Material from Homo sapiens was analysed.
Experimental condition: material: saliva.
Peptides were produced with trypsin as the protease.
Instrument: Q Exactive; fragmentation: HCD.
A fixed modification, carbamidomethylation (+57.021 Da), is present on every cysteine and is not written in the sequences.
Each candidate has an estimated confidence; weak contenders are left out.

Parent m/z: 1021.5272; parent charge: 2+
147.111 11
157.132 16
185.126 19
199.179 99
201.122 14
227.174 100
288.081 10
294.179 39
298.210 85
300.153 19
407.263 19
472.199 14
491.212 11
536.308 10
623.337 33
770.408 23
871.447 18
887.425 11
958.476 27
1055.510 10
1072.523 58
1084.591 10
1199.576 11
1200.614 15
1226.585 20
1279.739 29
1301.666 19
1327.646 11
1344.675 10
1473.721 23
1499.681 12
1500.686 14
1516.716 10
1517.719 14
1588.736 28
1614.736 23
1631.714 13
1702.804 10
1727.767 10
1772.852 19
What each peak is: no assignments
Best match: unknown
Precursor neutral mass: 2041.040 Da